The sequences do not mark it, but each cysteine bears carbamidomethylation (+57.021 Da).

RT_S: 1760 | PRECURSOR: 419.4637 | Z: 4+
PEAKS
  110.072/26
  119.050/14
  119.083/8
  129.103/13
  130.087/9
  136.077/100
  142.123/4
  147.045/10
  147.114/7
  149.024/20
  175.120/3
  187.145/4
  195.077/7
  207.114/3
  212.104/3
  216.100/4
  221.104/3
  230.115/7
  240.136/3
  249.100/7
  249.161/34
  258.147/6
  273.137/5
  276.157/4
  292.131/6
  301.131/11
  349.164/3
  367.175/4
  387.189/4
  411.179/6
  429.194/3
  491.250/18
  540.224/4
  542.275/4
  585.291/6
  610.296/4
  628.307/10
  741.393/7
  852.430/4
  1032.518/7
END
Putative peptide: YLTQHYQLHSQEK
Chance of being right: 0.99
Modified residues: none; Precursor mass error: +5.7 ppm; Backbone bonds with an ion: 7 of 12; Organism: Homo sapiens; Residues the ladder does not order: Y1-Q4, Y6-Q7, S10-Q11
Matched peaks: 147.114 y1; 276.157 y2; 491.250 y4; 628.307 y5; 741.393 y6; 1032.518 y8; 585.291 y9^2+; 129.103 y1-H2O; 130.087 y1-NH3; 258.147 y2-H2O; 387.189 y3-NH3; 610.296 y5-H2O; 852.430 y7-NH3; 249.161 a2; 212.104 int. TQ-H2O; 216.100 int. SQ; 230.115 int. TQ; 273.137 int. HY-CO; 292.131 int. YQ; 301.131 int. HY; 349.164 int. TQH-H2O; 367.175 int. TQH; 542.275 int. HYQL; 110.072 H immonium; 136.077 Y immonium

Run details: This sample is of Homo sapiens origin. Frag. method: HCD.